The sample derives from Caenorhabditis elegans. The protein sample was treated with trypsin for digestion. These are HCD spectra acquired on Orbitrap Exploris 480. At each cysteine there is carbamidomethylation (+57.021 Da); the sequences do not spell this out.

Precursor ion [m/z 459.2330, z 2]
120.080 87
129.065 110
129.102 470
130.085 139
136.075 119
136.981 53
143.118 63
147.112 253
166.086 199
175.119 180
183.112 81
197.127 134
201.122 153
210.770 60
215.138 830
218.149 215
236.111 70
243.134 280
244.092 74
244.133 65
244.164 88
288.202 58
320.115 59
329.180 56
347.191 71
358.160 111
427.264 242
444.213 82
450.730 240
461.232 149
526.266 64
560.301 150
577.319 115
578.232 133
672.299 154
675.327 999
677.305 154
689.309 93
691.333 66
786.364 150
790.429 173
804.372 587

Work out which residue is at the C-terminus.
K, that is, lysine.

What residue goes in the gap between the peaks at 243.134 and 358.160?
Difference 115.026, in line with aspartate (D) (residue mass 115.027).

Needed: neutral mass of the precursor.
Subtract 1.00728 from the m/z and multiply the result by 2: 916.451 Da.

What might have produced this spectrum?
LEDVNEAK, probability 99%

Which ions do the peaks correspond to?
129.102 is y1-H2O; 130.085 is y1-NH3; 147.112 is y1; 201.122 is y2-NH3; 215.138 is a2; 218.149 is y2; 243.134 is b2; 244.092 is internal NE; 329.180 is y3-H2O; 347.191 is y3; 358.160 is b3; 444.213 is y4-NH3; 461.232 is y4; 560.301 is y5; 675.327 is y6; 786.364 is y7-H2O; 804.372 is y7

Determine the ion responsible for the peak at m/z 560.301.
The peak at m/z 560.301 is the ion y5, which here means the last 5 residues (VNEAK), charge 1+.